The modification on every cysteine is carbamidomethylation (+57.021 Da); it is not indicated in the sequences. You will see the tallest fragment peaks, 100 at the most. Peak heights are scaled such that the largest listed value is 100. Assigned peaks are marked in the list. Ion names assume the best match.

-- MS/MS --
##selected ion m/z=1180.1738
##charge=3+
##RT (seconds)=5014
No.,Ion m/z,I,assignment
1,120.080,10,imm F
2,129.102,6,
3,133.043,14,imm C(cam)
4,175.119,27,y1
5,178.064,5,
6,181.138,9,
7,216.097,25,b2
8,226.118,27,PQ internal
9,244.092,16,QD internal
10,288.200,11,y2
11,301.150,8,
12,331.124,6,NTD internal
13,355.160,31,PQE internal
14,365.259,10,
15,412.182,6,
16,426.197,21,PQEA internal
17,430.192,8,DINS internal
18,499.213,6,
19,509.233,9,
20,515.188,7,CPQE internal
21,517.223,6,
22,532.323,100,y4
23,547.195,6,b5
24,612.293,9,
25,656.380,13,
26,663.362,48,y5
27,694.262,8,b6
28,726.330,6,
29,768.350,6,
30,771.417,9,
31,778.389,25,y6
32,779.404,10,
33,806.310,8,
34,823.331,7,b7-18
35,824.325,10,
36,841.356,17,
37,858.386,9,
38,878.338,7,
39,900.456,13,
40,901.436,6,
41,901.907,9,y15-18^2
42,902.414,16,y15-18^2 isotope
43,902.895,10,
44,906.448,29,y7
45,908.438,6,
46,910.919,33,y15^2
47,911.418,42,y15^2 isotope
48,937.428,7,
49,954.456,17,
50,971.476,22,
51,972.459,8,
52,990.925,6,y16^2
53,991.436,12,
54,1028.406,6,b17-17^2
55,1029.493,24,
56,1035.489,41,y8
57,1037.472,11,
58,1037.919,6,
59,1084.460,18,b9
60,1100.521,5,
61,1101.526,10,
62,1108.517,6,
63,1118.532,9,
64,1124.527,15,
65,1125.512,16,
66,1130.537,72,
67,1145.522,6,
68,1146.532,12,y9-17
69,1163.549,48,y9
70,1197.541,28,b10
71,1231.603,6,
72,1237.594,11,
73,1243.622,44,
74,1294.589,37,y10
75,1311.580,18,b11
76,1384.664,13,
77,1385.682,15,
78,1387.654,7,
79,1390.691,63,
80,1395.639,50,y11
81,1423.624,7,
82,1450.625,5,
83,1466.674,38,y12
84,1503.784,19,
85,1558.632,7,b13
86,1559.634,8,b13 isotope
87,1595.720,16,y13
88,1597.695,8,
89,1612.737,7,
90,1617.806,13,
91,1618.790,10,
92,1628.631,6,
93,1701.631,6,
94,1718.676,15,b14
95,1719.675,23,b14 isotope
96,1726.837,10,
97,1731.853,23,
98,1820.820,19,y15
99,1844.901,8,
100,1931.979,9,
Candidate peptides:
1. TNTDDFFKDINSCCPQEATMQEQDMPFLR: very high, 99%
PTMs: only the fixed ones; Calculated mass: 3537.4945 Da; Bonds covered: 20 of 28; Protein: E3 ubiquitin-protein ligase MYCBP2 (MYCBP2, O75592); Position in protein: 2557-2585; Order not shown by the fragments: T1-N2, T3-D5, F7-D9, S12-C13, P15-Q16, P26-F27

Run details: Species sampled: Homo sapiens. Sample details: extract: whole proteome; method: triplex SILAC (light/medium/heavy), basic reversed-phase fractionation, Q Exactive; silac mix: light lenalidomide 1 uM, medium lenalidomide 10 uM, heavy DMSO; fraction: 07. Protease: trypsin. The fragmentation method was HCD.